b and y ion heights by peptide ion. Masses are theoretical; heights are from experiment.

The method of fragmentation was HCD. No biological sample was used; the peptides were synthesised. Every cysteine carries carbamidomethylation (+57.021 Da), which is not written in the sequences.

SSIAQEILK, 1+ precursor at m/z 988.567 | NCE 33
147.113	180	y1
260.197	270	y2
288.155	260	b3
359.193	400	b4
373.281	250	y3
487.251	170	b5
502.324	290	y4
616.294	999	b6
630.382	170	y5
701.419	240	y6
729.378	290	b7

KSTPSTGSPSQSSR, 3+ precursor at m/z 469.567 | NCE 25
175.119	37	y1
262.151	37	y2
317.182	50	b3
330.172	25	b7^2
331.167	999	y6^2
349.183	162	y3
373.688	50	b8^2
374.683	87	y7^2
477.242	187	y4
501.267	62	b5
545.760	37	y11^2
564.274	275	y5
602.314	62	b6
659.336	225	b7
661.326	649	y6
746.368	337	b8
748.358	50	y7
805.380	62	y8

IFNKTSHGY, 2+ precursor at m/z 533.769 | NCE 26
182.081	99	y1
239.103	143	y2
261.160	362	b2
375.203	66	b3
376.162	44	y3
403.693	285	y7^2
414.722	165	b7^2
443.233	274	b8^2
463.194	77	y4
477.227	692	y8^2
564.241	220	y5
692.336	220	y6
806.379	999	y7
828.436	110	b7
885.458	33	b8
953.448	406	y8

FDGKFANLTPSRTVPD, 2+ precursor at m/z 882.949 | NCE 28
231.098	922	y2
263.103	77	b2
320.124	38	b3
448.219	192	b4
587.315	38	y5
595.287	307	b5
666.325	230	b6
718.370	115	b13^2
723.391	77	y13^2
751.902	307	y14^2
767.904	999	b14^2
771.400	730	y7
780.367	77	b7
816.431	38	b15^2
872.447	538	y8
893.452	115	b8
985.531	230	y9
994.499	154	b9
1099.574	346	y10
1170.611	384	y11
1317.680	384	y12
1534.801	115	b14

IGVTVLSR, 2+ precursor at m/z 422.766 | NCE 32
171.113	260	b2
175.119	120	y1
262.151	100	y2
270.181	40	b3
371.229	30	b4
375.235	230	y3
470.297	10	b5
474.303	280	y4
575.351	889	y5
674.420	250	y6
731.441	999	y7

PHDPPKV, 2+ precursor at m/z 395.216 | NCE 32
118.086	70	y1
224.103	10	b4^2
235.119	659	b2
246.181	130	y2
278.160	10	y5^2
336.677	30	b6^2
343.234	200	y3
346.690	150	y6^2
350.146	480	b3
440.287	999	y4
447.199	270	b4
544.251	110	b5
555.314	50	y5
672.346	10	b6
692.373	50	y6

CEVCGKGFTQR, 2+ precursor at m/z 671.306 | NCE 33
175.119	140	y1
290.081	999	b2
303.178	70	y2
368.709	20	y6^2
389.149	450	b3
397.219	30	y7^2
404.225	130	y3
477.235	320	y8^2
526.769	440	y9^2
549.180	40	b4
551.294	80	y4
591.290	120	y10^2
608.315	639	y5
734.296	20	b6
736.410	140	y6
791.317	30	b7
793.432	619	y7
938.386	30	b8
953.462	839	y8
1052.531	450	y9
1181.573	40	y10

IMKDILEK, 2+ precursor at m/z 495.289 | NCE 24
147.113	190	y1
245.132	190	b2
276.155	60	y2
373.227	260	b3
389.239	40	y3
438.747	370	y7^2
488.254	70	b4
502.324	90	y4
601.338	50	b5
617.350	220	y5
714.422	50	b6
745.445	999	y6
843.464	130	b7
876.486	450	y7

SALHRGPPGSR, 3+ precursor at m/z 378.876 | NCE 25
159.076	140	b2
175.119	40	y1
257.143	20	y5^2
272.160	20	b3
283.164	20	b5^2
311.675	60	b6^2
319.172	30	y3
360.201	30	b7^2
363.704	160	y7^2
409.219	20	b4
416.225	180	y4
432.233	819	y8^2
480.754	30	b10^2
488.775	999	y9^2
513.278	30	y5
524.294	150	y10^2
570.299	60	y6
622.342	30	b6

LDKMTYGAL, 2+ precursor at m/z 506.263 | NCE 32
132.102	999	y1
203.139	280	y2
229.118	80	b2
260.160	30	y3
357.213	50	b3
423.224	30	y4
488.254	100	b4
524.271	10	y5
589.301	70	b5
655.312	10	y6
752.365	40	b6
783.407	140	y7
809.386	160	b7
880.423	180	b8
898.434	150	y8